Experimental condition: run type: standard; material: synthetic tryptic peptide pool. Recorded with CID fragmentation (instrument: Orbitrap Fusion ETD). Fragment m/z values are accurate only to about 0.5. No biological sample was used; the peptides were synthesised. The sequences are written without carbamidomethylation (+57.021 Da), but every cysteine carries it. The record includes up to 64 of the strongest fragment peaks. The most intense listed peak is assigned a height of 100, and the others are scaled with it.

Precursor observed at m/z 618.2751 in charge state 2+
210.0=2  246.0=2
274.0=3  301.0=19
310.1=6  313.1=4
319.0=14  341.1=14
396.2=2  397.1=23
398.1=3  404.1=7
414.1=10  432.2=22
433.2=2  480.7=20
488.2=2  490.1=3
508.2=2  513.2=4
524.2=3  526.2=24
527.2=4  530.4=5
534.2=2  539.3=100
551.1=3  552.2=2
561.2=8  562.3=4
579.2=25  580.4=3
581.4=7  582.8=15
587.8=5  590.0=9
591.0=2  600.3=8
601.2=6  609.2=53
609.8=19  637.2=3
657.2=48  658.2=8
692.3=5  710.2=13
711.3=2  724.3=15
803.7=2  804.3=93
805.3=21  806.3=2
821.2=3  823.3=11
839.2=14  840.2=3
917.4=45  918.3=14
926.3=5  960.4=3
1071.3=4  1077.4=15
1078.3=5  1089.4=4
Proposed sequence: ASCLFMESYK
Confidence in the match: 99%
PTMs: only the fixed ones
Calculated mass: 1234.5362 Da
Precursor mass error: -0.5 ppm
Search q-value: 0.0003
Stretches of unproven order: none
Peaks accounted for:
| m/z | ion |
|---|---|
| 301.0 | b3-H2O+ |
| 310.1 | y2+ |
| 319.0 | b3+ |
| 397.1 | y3+ |
| 398.1 | y3+ isotope |
| 404.1 | a4+ |
| 414.1 | b4-H2O+ |
| 432.2 | b4+ |
| 433.2 | b4+ isotope |
| 526.2 | y4+ |
| 527.2 | y4+ isotope |
| 539.3 | y8++ |
| 561.2 | b5-H2O+ |
| 579.2 | b5+ |
| 580.4 | b5+ isotope |
| 582.8 | y9++ |
| 609.2 | parent-H2O++ |
| 657.2 | y5+ |
| 658.2 | y5+ isotope |
| 692.3 | b6-H2O+ |
| 710.2 | b6+ |
| 711.3 | b6+ isotope |
| 804.3 | y6+ |
| 805.3 | y6+ isotope |
| 821.2 | b7-H2O+ |
| 839.2 | b7+ |
| 840.2 | b7+ isotope |
| 917.4 | y7+ |
| 918.3 | y7+ isotope |
| 926.3 | b8+ |
| 1071.3 | b9-H2O+ |
| 1077.4 | y8+ |
| 1078.3 | y8+ isotope |
| 1089.4 | b9+ |